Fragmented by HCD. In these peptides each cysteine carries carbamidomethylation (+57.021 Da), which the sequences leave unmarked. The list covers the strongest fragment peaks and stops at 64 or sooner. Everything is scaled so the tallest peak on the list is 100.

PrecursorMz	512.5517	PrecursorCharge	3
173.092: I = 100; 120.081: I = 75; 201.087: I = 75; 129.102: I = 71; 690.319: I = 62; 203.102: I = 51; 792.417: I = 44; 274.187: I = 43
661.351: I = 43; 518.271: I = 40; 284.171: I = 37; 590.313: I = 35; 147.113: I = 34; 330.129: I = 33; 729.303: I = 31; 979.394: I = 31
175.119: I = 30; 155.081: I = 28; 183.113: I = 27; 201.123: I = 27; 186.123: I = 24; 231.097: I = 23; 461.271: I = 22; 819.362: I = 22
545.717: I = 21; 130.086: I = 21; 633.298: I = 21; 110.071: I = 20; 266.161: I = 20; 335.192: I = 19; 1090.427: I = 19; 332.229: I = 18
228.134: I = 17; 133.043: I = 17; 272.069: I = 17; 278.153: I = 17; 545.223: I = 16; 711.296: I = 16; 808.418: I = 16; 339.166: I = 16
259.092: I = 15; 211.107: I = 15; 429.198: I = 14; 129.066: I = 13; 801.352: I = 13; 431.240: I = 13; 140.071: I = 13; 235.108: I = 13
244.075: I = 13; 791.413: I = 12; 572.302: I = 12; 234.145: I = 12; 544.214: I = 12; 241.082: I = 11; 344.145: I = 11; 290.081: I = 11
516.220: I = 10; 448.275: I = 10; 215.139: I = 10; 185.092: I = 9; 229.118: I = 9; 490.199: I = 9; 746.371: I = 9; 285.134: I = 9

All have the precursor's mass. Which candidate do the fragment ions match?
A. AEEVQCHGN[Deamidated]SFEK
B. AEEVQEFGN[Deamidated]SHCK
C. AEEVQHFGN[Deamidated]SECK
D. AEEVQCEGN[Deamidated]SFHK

AEEVQCEGN[Deamidated]SFHK, labeled D. Matched ions (b and y): 7 for A, 6 for B, 6 for C and 12 for D.

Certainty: very high, 99%
Fragment annotation:
110.071	H immonium
120.081	F immonium
129.102	y1-H2O+
130.086	y1-NH3+
133.043	C(cam) immonium
147.113	y1+
173.092	a2+
201.087	b2+
201.123	internal EV-CO
211.107	internal EV-H2O
228.134	internal VQ
229.118	internal EV
231.097	internal EE-CO
235.108	internal SF
241.082	internal EE-H2O
259.092	internal EE
266.161	y2-H2O+
272.069	internal CE-H2O
284.171	y2+
285.134	internal FH
290.081	internal CE
330.129	b3+
429.198	b4+
431.240	y3+
490.199	y8++
518.271	y4+
545.223	y9-H2O++
545.717	y9-NH3++
633.298	y5+
690.319	y6+
801.352	y7-H2O+
819.362	y7+
979.394	y8+
1090.427	y9-NH3+